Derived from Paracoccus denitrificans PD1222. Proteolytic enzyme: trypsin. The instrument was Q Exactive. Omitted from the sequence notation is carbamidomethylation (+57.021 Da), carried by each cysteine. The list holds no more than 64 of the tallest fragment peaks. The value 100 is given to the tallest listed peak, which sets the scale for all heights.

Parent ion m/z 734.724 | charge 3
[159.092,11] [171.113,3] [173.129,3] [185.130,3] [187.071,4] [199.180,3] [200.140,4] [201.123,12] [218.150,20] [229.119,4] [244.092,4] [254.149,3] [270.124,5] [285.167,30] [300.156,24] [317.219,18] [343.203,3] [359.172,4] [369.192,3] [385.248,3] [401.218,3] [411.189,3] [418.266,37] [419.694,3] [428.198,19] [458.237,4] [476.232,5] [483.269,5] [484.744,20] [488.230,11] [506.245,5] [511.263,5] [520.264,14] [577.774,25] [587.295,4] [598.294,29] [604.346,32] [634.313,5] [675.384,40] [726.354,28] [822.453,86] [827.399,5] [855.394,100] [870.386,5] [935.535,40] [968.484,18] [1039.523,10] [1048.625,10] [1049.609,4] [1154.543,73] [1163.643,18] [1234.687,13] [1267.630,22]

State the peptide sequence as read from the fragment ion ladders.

At charge 3+, a precursor m/z of 734.724 gives a neutral mass of 2201.150 Da.

y series, C-terminal end first, starting from the mass of water plus a proton (19.018):
y2 218.150: +199.132 = possibly A + K (order not shown)
y3 317.219: +99.069 = V
y4 418.266: +101.047 = T
y5 604.346: +186.080 = W
y6 675.384: +71.038 = A
y7 822.453: +147.069 = F
y8 935.535: +113.082 = L/I
y9 1048.625: +113.090 = L/I
y10 1163.643: +115.018 = D
y11 1234.687: +71.044 = A
Intact peptide (MH+) less the final y ion: 967.47 = an unassigned stretch

The b ladder begins at 1.007 (a proton) and is read from the N-terminus:
b2 285.167: +284.160 = possibly Q + R (order not shown)
b4 483.269: +198.102 = possibly P + T (order not shown)
b5 598.294: +115.025 = D
b6 726.354: +128.060 = Q
b7 855.394: +129.040 = E
b8 968.484: +113.090 = L/I
b9 1039.523: +71.039 = A
b10 1154.543: +115.020 = D
b11 1267.630: +113.087 = L/I

Combined: {284.160}{198.102}DQELADLLFAWTV{199.132}. These steps give only the mass of each gap. Leu and Ile weigh the same, so both are written L.

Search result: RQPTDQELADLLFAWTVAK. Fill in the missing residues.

284.160 Da is RQ, whose residues add up to 284.160.
198.102 Da is PT, whose residues add up to 198.100.
199.132 Da is AK, whose residues add up to 199.132.
The peptide's calculated mass is 2201.148 Da.

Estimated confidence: near certain
Peak identities: W immonium (159.092) | int(VA) (171.113) | int(LA) (185.130) | int(AD) (187.071) | y2-H2O (200.140) | y2-NH3 (201.123) | y2 (218.150) | int(DL) (229.119) | int(DQ) (244.092) | b2 (285.167) | int(LAD) (300.156) | y3 (317.219) | int(AWT) (359.172) | y4 (418.266) | b7-NH3++ (419.694) | b7++ (428.198) | int(AWTV) (458.237) | b8-NH3++ (476.232) | b4 (483.269) | b8++ (484.744) | b9-H2O++ (511.263) | b9++ (520.264) | b10++ (577.774) | b5 (598.294) | y5 (604.346) | b11++ (634.313) | y6 (675.384) | b6 (726.354) | y7 (822.453) | a7 (827.399) | b7 (855.394) | y8 (935.535) | b8 (968.484) | b9 (1039.523) | y9 (1048.625) | b10 (1154.543) | y10 (1163.643) | y11 (1234.687) | b11 (1267.630)